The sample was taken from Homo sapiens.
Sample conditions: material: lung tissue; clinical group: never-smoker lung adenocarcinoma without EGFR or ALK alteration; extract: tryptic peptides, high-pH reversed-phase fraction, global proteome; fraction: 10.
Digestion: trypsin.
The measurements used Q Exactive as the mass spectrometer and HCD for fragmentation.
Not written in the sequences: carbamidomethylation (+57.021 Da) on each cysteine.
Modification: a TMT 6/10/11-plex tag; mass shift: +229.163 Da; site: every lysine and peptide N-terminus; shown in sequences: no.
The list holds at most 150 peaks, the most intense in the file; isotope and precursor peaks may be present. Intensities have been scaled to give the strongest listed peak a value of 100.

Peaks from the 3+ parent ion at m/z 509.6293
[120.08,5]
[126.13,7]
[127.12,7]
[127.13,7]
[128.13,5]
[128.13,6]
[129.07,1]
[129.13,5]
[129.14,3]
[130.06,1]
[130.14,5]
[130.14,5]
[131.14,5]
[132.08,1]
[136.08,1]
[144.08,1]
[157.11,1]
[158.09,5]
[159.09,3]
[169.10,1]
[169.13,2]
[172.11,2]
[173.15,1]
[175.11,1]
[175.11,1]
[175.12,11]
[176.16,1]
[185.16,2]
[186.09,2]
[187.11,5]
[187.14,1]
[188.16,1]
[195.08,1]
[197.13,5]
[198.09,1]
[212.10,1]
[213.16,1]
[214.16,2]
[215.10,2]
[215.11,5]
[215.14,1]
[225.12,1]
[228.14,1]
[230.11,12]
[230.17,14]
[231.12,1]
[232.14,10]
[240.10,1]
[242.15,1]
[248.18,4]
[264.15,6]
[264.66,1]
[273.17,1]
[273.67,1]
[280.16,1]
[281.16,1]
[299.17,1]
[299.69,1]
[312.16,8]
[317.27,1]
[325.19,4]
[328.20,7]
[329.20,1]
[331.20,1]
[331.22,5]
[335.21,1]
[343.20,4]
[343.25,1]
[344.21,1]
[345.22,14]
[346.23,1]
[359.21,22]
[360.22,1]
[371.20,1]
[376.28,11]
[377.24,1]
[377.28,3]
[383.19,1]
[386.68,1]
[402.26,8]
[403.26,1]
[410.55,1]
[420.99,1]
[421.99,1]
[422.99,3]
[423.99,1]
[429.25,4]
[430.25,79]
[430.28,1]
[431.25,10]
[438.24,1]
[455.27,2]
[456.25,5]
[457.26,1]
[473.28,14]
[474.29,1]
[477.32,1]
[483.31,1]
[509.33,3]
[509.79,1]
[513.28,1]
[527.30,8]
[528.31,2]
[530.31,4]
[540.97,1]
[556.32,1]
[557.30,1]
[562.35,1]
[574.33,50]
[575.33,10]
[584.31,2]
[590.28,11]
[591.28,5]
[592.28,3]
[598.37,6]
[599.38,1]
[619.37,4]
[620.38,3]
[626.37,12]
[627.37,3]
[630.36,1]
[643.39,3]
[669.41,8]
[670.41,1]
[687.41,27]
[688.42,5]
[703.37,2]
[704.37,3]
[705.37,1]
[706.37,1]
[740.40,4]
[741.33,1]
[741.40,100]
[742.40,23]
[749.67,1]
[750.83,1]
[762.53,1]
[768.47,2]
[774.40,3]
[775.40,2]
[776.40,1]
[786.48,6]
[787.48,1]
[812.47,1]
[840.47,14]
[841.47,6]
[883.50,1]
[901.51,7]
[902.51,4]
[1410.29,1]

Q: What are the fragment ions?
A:
  175.12 y1
  232.14 y2
  345.22 y3
  473.28 y4
  574.33 y5
  687.41 y6
  344.21 y6^2
  786.48 y7
  901.51 y8
  359.21 b1
  430.25 b2
  527.30 b3
  626.37 b4
  741.40 b5
  840.47 b6
  157.11 y1-H2O
  158.09 y1-NH3
  215.11 y2-NH3
  328.20 y3-NH3
  455.27 y4-H2O
  456.25 y4-NH3
  556.32 y5-H2O
  557.30 y5-NH3
  669.41 y6-H2O
  335.21 y6-H2O^2
  768.47 y7-H2O
  883.50 y8-H2O
  331.22 a1
  402.26 a2
  598.37 a4
  812.47 a6
  169.10 internal AP
  169.13 internal PV-CO
  185.16 internal VL-CO
  187.11 internal VD-CO
  187.14 internal LT-CO
  197.13 internal PV
  212.10 internal TQ-H2O
  213.16 internal VL
  214.16 internal QI-CO
  215.10 internal VD
  215.14 internal LT
  230.11 internal TQ
  242.15 internal QI
  299.17 internal QIG
  312.16 internal PVD
  325.19 internal LTQ-H2O
  343.20 internal LTQ
  383.19 internal APVD
  230.17 whole tag
  126.13 tag reporter
  127.12 tag reporter
  127.13 tag reporter
  128.13 tag reporter
  128.13 tag reporter
  129.13 tag reporter
  129.14 tag reporter
  130.14 tag reporter
  130.14 tag reporter
  131.14 tag reporter
  231.12 internal TQ M+1
  329.20 y3-NH3 M+1
  346.23 y3 M+1
  360.22 b1 M+1
  403.26 a2 M+1
  431.25 b2 M+1
  457.26 y4-NH3 M+1
  474.29 y4 M+1
  528.31 b3 M+1
  575.33 y5 M+1
  599.38 a4 M+1
  627.37 b4 M+1
  670.41 y6-H2O M+1
  688.42 y6 M+1
  742.40 b5 M+1
  787.48 y7 M+1
  841.47 b6 M+1
  902.51 y8 M+1

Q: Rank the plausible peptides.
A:
* EAPVDVLTQIGR [confident, 99%]

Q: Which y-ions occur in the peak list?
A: y1, y2, y3, y4, y5, y6, y7 and y8.

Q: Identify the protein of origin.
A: Voltage-gated monoatomic cation channel TMEM109 (TMEM109, Q9BVC6), residues 48 to 59.

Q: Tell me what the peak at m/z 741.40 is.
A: It is b5 at m/z 741.40: the first 5 residues (EAPVD), charge 1+.

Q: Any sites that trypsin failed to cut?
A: Missed sites: 0.